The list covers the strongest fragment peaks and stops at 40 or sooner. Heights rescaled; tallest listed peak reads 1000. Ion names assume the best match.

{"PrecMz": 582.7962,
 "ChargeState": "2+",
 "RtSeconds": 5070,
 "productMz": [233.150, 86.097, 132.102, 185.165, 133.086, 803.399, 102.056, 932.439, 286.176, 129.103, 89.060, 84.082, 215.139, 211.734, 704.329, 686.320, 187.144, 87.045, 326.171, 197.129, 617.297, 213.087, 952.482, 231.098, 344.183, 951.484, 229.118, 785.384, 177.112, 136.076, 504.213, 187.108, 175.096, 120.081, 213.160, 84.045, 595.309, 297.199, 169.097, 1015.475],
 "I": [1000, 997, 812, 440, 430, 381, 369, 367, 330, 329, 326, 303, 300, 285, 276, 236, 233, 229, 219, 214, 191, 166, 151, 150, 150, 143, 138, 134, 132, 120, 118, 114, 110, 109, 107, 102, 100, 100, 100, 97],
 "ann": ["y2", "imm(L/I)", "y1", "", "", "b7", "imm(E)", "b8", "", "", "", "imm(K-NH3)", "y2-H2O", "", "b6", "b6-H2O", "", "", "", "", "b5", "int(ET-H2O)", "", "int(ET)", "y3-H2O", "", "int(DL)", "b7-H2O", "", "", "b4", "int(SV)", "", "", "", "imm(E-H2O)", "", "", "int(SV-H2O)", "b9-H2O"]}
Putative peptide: KEMDLSVETL
Chance of being right: 99%
Theoretical neutral mass: 1163.5744 Da | Matched intensity: 61% | Bonds covered: 6 of 9 | Measured neutral mass: 1163.578 Da

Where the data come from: Species sampled: Homo sapiens. Experimental condition: strain: HAP1; material: cultured cells; extract: HLA class I immunopeptides (W6/32 immunoprecipitation). The spectra come from peptides that were not subjected to protease digestion. Precursors were fragmented using HCD; instrument: Q Exactive HF.